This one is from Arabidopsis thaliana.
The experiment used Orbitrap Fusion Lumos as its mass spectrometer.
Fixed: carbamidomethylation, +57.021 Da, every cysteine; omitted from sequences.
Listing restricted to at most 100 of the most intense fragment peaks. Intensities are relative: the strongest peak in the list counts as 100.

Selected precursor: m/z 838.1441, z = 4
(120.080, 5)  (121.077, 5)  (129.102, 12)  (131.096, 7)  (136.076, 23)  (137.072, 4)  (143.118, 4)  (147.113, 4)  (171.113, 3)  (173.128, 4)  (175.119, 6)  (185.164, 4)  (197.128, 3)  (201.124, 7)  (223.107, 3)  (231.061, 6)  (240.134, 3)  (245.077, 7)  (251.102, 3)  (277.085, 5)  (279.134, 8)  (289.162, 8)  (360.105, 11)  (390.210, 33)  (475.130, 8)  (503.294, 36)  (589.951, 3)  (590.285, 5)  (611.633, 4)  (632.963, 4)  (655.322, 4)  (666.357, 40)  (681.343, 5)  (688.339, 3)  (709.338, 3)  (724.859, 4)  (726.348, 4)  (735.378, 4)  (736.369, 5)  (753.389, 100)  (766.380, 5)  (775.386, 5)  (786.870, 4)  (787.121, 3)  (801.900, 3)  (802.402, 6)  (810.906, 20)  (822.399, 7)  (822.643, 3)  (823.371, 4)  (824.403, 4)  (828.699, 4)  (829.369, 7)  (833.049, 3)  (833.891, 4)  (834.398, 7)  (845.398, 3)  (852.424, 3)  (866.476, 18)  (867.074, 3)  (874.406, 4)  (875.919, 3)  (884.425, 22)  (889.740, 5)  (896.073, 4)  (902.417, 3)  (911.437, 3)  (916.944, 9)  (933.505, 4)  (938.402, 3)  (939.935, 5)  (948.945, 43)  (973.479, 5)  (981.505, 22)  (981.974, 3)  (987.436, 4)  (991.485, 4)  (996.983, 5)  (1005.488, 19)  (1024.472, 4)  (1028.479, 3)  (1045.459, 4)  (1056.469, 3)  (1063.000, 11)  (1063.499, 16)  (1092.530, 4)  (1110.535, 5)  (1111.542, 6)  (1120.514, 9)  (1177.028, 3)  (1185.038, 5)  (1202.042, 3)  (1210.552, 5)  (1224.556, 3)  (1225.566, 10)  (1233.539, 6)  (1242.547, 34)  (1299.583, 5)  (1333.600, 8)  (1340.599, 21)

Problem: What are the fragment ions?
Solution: 175.12 y1, 289.16 y2, 390.21 y3, 503.29 y4, 666.36 y5, 753.39 y6, 866.48 y7, 981.51 y8, 1110.54 y9, 1225.57 y10, 1340.60 y11, 129.10 b2++, 933.51 b8, 681.34 b11++, 724.86 b12++, 775.39 b13++, 810.91 b14++, 884.43 b15++, 589.95 b15+++, 948.95 b16++, 632.96 b16+++, 1005.49 b17++, 1063.00 b18++, 1120.51 b19++, 1185.04 b20++, 1242.55 b21++, 828.70 b21+++, 735.38 y6-H2O, 736.37 y6-NH3, 1092.53 y9-H2O, 802.40 b7-H2O, 766.38 b13-H2O++, 801.90 b14-H2O++, 939.94 b16-H2O++, 1233.54 b21-H2O++, 1333.60 b23-H2O++, 833.89 precursor-NH3++++, 173.13 int(IS-CO), 201.12 int(IS), 223.11 int(YS-CO), 231.06 int(DD), 245.08 int(DE), 251.10 int(YS), 277.09 int(M(+15.99)E), 360.11 int(DDE), 475.13 int(DDED), 120.08 immonium F, 136.08 immonium Y, 590.29 b15+++ 13C, 1063.50 b18++ 13C, 1111.54 y9 13C

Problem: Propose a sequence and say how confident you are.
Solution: KKDFETAIQHYSTAM(+15.99)EIDDEDISYITNR
Reliability: confident
Alternatives: none found